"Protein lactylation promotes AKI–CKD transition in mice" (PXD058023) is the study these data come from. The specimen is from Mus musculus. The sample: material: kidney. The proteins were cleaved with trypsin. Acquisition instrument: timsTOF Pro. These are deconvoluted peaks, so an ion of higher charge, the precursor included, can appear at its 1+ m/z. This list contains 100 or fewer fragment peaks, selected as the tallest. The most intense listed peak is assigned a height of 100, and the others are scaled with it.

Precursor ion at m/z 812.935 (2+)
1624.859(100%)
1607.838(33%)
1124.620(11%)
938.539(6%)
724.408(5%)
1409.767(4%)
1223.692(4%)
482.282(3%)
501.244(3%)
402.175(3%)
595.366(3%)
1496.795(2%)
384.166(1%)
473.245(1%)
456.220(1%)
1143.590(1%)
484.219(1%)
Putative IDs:
1) QSWVWK[hydroxyisobutyryl]ELHAVR [high]
Mods: hydroxyisobutyrylation on K6; Chemical formula: C76H113N21O19; Calculated mass: 1623.8522 Da; Share of listed intensity explained: 81%; Bond coverage: 8 of 11; Protein: Electron transfer flavoprotein-ubiquinone oxidoreductase, mitochondrial (Etfdh, Q921G7); Protein's organism: Mus musculus; Measured neutral mass: 1623.855 Da; Stretches of unproven order: H9-R12
Ions assigned: 384.17 b3-H2O | 402.18 b3 | 482.28 y4 | 484.22 b4-NH3 | 501.24 b4 | 595.37 y5 | 724.41 y6 | 938.54 y7 | 1124.62 y8 | 1143.59 b8 | 1223.69 y9 | 1409.77 y10 | 1496.80 y11 | 1624.86 precursor